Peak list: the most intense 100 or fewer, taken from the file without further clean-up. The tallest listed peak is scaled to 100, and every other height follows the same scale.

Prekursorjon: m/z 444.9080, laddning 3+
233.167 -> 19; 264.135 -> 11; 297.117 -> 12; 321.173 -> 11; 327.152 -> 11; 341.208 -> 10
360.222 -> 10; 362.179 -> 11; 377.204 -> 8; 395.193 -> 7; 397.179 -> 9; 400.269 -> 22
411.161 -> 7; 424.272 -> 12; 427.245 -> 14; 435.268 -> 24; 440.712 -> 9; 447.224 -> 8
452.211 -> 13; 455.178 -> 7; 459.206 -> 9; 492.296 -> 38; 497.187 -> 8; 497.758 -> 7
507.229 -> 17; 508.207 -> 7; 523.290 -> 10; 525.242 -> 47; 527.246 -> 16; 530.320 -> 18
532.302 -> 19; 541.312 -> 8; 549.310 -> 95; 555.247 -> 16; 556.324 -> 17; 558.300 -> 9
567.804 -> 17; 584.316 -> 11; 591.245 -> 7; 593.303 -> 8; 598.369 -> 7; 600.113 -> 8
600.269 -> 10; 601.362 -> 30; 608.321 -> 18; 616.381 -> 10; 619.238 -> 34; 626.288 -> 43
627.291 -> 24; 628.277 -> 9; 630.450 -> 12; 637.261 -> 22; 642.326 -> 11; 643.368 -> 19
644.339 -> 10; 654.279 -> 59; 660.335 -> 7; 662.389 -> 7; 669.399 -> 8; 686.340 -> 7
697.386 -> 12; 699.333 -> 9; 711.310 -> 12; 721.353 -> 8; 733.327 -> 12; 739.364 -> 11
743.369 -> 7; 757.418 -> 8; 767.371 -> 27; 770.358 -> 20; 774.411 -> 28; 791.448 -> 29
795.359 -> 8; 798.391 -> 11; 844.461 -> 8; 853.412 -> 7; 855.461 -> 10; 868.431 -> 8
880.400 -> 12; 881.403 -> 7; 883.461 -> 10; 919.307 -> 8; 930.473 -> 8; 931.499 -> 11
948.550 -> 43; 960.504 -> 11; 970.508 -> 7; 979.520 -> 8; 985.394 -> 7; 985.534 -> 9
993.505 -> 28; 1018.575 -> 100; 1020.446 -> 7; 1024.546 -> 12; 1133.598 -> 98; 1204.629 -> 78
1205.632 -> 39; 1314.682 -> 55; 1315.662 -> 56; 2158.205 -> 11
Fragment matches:
1018.58: y9
1133.60: y10
549.31: y5
1204.63: y11
654.28: b6-NH3
525.24: b5-NH3
1205.63: y11+i
492.30: y4
791.45: y7
993.51: b10-H2O
774.41: y7-NH3
767.37: b7-NH3
435.27: y3
297.12: b3-H2O
327.15: b6-H2O²⁺
558.30: y10-H2O²⁺
440.71: b9-H2O²⁺
662.39: y6
497.76: b10-NH3²⁺
Top hit: QADARELGGLFR (prob. 0.99)
Modifications: none | Mass error: +5.7 ppm | Intensity explained: 41% | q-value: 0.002 | Neutral mass: 1331.702 Da

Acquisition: For digestion, trypsin was used. Measurements were performed with timsTOF Pro as the instrument.